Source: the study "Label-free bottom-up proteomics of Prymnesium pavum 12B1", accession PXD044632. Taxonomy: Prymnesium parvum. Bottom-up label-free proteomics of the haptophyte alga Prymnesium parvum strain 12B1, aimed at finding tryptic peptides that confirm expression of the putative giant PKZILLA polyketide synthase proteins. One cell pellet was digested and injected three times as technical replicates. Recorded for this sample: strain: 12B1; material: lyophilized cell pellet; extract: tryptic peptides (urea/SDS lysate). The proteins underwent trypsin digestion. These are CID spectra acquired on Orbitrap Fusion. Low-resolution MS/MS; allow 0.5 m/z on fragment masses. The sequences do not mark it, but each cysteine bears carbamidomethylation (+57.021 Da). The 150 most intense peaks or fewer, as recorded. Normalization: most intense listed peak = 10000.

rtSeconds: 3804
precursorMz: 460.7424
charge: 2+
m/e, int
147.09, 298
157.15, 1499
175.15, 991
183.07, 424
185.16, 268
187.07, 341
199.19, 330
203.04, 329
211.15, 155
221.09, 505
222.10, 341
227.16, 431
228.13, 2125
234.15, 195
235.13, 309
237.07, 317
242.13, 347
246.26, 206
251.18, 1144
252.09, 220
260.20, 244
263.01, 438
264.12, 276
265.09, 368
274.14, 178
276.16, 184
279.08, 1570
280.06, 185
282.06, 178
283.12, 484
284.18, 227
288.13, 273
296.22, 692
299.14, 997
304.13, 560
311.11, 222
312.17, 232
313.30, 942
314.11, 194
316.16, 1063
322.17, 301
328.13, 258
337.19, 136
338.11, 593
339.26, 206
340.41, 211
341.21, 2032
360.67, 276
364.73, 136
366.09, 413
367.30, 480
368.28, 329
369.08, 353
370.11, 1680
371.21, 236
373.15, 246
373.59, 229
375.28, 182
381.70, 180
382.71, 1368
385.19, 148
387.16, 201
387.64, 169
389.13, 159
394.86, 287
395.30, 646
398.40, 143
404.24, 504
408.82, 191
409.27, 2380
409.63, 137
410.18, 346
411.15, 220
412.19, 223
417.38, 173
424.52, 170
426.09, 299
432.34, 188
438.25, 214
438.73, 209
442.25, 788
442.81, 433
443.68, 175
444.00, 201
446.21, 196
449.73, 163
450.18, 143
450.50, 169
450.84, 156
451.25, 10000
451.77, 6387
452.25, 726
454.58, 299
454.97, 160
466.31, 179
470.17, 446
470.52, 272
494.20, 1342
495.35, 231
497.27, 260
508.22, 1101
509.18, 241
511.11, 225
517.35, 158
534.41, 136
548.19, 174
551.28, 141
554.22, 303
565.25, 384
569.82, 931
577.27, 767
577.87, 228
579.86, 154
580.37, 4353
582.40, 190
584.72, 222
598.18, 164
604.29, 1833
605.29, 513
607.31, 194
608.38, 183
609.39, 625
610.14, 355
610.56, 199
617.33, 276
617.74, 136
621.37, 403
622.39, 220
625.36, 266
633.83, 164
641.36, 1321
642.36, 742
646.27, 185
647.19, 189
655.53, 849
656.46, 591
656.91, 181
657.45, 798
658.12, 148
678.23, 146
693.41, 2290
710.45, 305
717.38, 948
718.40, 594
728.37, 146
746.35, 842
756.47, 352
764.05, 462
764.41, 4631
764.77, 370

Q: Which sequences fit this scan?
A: GVALEFER
Match confidence: very strong

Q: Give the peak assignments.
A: y1 = 175.15; y2 = 304.13; y3 = 451.25; y4 = 580.37; y5 = 693.41; y6 = 764.41; y6²⁺ = 382.71; b2 = 157.15; b3 = 228.13; b4 = 341.21; b6 = 617.33; b7 = 746.35; parent-H2O²⁺ = 451.77